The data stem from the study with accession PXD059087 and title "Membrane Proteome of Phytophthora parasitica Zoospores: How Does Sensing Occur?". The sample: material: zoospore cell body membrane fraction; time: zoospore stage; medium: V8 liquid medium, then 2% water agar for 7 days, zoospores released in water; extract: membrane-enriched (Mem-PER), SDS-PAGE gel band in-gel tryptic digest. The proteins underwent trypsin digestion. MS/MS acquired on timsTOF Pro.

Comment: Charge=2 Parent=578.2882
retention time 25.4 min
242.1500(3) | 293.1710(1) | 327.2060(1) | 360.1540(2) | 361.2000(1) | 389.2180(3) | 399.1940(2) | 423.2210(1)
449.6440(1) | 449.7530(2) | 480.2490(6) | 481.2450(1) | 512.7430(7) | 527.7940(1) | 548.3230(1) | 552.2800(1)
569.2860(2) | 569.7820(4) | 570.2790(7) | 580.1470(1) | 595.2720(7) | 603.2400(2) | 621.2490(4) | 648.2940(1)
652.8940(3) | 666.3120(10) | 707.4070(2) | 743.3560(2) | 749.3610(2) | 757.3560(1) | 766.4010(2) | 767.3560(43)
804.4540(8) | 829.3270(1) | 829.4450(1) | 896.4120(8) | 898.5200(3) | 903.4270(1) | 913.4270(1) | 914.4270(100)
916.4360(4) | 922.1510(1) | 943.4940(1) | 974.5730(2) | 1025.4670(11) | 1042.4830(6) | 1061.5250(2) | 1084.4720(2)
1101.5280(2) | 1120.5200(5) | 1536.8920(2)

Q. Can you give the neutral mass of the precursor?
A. 1154.562 Da = 2 × (m/z − 1.00728).

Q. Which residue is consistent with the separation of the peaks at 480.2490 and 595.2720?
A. Between the peaks lies a gap of 115.0230, matching aspartate (D), for which the residue mass is 115.0269.

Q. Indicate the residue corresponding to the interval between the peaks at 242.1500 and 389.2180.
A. With a residue mass of 147.0684, phenylalanine (F) matches the gap of 147.0680.

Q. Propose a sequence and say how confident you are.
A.
  LQFTADGEFK	99%

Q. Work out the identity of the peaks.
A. 914.43 is y8; 767.36 is y7; 666.31 is y6; 896.41 is y8-H2O; 595.27 is y5; 512.74 is y9-H2O 2+; 480.25 is y4; 1042.48 is y9; 389.22 is b3; 242.15 is b2; 569.29 is prec-H2O 2+; 423.22 is y3; 648.29 is y6-H2O